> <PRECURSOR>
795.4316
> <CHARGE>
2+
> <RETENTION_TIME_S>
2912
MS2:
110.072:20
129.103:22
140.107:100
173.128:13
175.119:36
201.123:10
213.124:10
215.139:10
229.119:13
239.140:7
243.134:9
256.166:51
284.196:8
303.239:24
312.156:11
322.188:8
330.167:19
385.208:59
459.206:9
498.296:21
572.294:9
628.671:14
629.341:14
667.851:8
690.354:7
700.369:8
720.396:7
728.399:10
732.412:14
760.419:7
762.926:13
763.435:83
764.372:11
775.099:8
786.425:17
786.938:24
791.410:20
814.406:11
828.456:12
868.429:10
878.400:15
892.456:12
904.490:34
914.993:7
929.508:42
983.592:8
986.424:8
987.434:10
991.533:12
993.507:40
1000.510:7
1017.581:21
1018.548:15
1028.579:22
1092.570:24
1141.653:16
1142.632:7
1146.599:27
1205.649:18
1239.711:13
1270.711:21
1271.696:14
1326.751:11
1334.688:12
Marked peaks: 175.119 y1; 239.140 b2-NH3; 256.166 b2; 385.208 b3; 498.296 b4; 667.851 y11^2; 763.435 prec-CH4SO^2; 764.372 y6; 786.425 prec-H2O^2; 828.456 y7-CH4SO; 892.456 y7; 929.508 y8-CH4SO; 993.507 y8; 1028.579 y9-CH4SO; 1092.570 y9; 1141.653 y10-CH4SO; 1205.649 y10; 1334.688 y11
Leading candidate: AK(+56.03)ELVTKAEM(+15.99)LER 90%
Modifications: propionylation on K2 and oxidation on M10 | Molecular formula: C68H120N18O23S | Mass error: -0.5 ppm | Bonds covered: 7 of 12 | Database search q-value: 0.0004 | Protein: Melanoma-associated antigen 4 (MAGEA4, P43358) | Protein positions: 127-139 | Protein's organism: Homo sapiens | Observed mass: 1588.849 Da | Order not fixed by the main ion series: A1-K2, A8-E12

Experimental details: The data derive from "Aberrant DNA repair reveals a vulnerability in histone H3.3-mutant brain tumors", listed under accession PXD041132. The sample comes from Homo sapiens. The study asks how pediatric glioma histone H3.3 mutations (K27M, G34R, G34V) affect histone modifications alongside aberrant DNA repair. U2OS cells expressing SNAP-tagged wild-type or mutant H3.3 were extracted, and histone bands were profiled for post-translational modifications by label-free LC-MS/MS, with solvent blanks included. Proteolytic enzyme: trypsin. Acquired on Q Exactive HF with HCD.